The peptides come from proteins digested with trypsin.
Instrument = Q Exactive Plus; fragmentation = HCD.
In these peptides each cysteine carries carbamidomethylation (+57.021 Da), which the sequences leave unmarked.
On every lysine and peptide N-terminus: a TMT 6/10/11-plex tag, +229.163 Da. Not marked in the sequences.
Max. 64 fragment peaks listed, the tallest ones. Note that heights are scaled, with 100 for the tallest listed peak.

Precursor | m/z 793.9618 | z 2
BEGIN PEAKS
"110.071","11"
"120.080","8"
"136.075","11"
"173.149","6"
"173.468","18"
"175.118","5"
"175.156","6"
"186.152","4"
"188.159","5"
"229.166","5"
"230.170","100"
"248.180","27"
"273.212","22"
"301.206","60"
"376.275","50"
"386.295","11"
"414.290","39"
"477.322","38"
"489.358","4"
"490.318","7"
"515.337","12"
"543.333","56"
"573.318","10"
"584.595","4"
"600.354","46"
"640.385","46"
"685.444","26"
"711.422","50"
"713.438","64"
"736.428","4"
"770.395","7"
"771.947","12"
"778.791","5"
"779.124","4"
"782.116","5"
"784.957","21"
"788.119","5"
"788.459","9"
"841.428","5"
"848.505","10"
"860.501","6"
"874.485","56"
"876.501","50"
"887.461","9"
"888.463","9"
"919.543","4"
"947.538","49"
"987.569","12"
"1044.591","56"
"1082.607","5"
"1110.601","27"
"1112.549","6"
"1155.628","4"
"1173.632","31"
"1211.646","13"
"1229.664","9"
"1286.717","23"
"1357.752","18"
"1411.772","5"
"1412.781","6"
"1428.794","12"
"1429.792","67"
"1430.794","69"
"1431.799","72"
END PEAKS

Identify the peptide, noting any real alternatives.
1) ALEGLYAYTK | almost certain

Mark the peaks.
y1: 376.275
y2: 477.322
y3: 640.385
y4: 711.422
y5: 874.485
y6: 987.569
y7: 1044.591
y8: 1173.632
y9: 1286.717
b1: 301.206
b2: 414.290
b3: 543.333
b4: 600.354
b5: 713.438
b6: 876.501
b7: 947.538
b8: 1110.601
b9: 1211.646
y8-H2O: 1155.628
a1: 273.212
a2: 386.295
a3: 515.337
a5: 685.444
a6: 848.505
a7: 919.543
a8: 1082.607
precursor-H2O++: 784.957
imm. Y: 136.075
tag ion: 230.170

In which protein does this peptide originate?
Importin N-terminal domain-containing protein (CTHT_0036850, G0S7M4, Chaetomium thermophilum), residues 422 to 431.

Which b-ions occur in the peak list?
b1, b2, b3, b4, b5, b6, b7, b8 and b9.

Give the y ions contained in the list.
y1, y2, y3, y4, y5, y6, y7, y8 and y9.